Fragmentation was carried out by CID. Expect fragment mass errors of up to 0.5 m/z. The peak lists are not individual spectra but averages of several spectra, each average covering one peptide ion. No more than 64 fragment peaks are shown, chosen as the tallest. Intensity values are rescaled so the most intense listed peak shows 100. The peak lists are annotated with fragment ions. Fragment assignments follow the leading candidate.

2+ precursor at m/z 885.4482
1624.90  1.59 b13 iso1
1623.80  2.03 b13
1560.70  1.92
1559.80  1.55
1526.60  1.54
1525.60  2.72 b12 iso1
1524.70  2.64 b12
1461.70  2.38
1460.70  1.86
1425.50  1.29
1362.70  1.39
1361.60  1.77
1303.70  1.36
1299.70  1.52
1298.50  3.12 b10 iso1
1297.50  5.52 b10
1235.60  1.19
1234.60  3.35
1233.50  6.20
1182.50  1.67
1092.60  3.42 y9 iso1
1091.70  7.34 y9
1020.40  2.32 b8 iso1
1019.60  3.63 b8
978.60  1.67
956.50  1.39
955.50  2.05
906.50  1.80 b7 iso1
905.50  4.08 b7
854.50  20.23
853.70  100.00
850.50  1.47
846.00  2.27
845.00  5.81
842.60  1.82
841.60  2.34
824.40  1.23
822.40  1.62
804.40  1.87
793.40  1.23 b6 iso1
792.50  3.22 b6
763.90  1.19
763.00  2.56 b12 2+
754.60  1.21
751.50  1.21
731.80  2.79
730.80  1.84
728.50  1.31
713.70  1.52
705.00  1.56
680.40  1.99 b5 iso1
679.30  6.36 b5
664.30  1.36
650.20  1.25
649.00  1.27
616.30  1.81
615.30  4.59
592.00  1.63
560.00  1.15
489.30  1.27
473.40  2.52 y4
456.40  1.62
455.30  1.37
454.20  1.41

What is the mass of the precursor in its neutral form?
Mass (neutral) 1768.882 Da, computed as (m/z − 1.00728) × 2.

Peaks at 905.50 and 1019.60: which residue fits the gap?
The two peaks differ by 114.10; this matches asparagine (N), residue mass 114.04.

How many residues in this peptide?
14 residues in total.

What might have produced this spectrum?
RM(ox)YPDILNYDQVVK (0.99)

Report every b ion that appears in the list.
b5, b6, b7, b8, b10, b12 and b13.

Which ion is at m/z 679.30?
The signal at m/z 679.30 corresponds to b5, namely the first 5 residues (RMYPD), charge 1+.